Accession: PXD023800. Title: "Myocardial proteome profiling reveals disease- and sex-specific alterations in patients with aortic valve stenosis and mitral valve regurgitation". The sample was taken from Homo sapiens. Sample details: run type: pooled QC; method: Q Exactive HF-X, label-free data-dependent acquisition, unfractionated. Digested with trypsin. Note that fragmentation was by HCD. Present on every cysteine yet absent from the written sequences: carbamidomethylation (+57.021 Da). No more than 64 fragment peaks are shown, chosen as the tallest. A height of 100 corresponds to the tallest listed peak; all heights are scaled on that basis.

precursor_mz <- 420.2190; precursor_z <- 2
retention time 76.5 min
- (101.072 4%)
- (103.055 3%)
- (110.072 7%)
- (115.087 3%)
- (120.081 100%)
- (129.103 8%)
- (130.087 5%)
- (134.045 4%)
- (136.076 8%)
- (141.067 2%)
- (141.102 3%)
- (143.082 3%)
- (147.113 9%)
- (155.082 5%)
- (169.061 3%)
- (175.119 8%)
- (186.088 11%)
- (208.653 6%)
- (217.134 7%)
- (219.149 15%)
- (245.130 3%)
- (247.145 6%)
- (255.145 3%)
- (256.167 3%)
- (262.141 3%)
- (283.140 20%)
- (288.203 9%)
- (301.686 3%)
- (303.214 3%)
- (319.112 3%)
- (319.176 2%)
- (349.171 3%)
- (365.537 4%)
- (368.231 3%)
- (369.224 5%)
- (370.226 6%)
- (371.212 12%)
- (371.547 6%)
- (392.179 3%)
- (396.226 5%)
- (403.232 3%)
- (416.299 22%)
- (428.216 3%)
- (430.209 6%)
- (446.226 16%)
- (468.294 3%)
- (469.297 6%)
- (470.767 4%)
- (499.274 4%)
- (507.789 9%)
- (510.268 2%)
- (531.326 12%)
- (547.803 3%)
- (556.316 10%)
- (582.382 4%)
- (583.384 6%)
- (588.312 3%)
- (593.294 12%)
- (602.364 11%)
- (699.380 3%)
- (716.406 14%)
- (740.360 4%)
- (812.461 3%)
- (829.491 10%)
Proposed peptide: VFFPSDK, 0.99
PTMs: none | Chemical formula: C41H58N8O11 | Error: +1.1 ppm | Share of listed intensity explained: 37% | Bond coverage: 6 of 6 | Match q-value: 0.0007 | Source protein: Transcription elongation factor, mitochondrial (TEFM, Q96QE5) | Position in protein: 315-321 | Organism: Homo sapiens | Precursor neutral mass: 838.423 Da | Stretches of unproven order: none
Assigned peaks: 120.081 Imm-F, 129.103 y1-H2O, 130.087 y1-NH3, 147.113 y1, 219.149 a2, 247.145 b2, 262.141 y2, 349.171 y3, 428.216 y4-H2O, 446.226 y4, 593.294 y5, 740.360 y6
Probable second peptide in the scan: FPGQLNADLRK (3+), giving 245.130 b2, 303.214 y2, 416.299 y3, 430.209 b4, 531.326 y4, 602.364 y5, 716.406 y6, 829.491 y7